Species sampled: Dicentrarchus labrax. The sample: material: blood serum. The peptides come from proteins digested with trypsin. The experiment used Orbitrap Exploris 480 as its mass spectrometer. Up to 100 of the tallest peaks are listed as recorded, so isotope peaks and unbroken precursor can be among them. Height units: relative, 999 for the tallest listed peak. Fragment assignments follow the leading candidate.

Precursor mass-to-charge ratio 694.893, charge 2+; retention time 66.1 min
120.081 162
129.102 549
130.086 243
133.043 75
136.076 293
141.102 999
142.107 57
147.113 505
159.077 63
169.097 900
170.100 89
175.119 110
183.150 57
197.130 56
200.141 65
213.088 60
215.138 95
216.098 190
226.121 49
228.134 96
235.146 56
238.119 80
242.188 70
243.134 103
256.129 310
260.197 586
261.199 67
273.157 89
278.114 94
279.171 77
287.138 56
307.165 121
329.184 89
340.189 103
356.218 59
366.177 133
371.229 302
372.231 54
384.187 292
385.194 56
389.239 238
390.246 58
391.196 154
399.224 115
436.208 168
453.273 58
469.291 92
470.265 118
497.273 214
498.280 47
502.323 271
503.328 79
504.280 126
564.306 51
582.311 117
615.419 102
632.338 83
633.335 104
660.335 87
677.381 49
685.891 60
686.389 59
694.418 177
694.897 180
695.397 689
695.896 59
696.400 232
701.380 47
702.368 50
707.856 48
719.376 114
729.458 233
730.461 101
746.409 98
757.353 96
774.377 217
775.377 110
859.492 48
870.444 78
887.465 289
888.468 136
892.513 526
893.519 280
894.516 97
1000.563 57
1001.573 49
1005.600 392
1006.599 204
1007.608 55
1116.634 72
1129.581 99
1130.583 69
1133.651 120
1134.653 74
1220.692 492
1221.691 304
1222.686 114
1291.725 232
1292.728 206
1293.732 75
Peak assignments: 129.102 is y1-H2O, 130.086 is y1-NH3, 136.076 is imm. Y, 141.102 is a2, 142.107 is a2+i, 147.113 is y1, 159.077 is int. AS, 169.097 is b2, 170.100 is b2+i, 215.138 is int. IE-CO, 216.098 is int. SQ, 228.134 is a3, 238.119 is b3-H2O, 242.188 is y2-H2O, 243.134 is int. IE, 256.129 is b3, 260.197 is y2, 261.199 is y2+i, 278.114 is int. YN, 329.184 is int. SQL, 356.218 is int. IIE, 366.177 is b4-H2O, 371.229 is y3-H2O, 372.231 is y3-H2O+i, 384.187 is b4, 385.194 is b4+i, 389.239 is y3, 390.246 is y3+i, 391.196 is int. LYN, 497.273 is b5, 498.280 is b5+i, 502.323 is y4, 503.328 is y4+i, 504.280 is int. LYNI, 632.338 is a6, 660.335 is b6, 685.891 is p-H2O^2, 686.389 is p-H2O^2+i, 694.897 is p^2, 757.353 is b7-NH3, 774.377 is b7, 775.377 is b7+i, 887.465 is b8, 888.468 is b8+i, 892.513 is y7, 893.519 is y7+i, 894.516 is y7+2i, 1005.600 is y8, 1006.599 is y8+i, 1007.608 is y8+2i, 1116.634 is y9-NH3, 1129.581 is b10, 1130.583 is b10+i, 1133.651 is y9, 1134.653 is y9+i, 1220.692 is y10, 1221.691 is y10+i, 1222.686 is y10+2i, 1291.725 is y11, 1292.728 is y11+i, 1293.732 is y11+2i
Candidate: PASQLYNIIEIK (prob. 0.99)
Mods: none | Matched intensity: 75% | Bonds covered: 11 of 11 | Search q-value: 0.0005 | Neutral mass: 1387.771 Da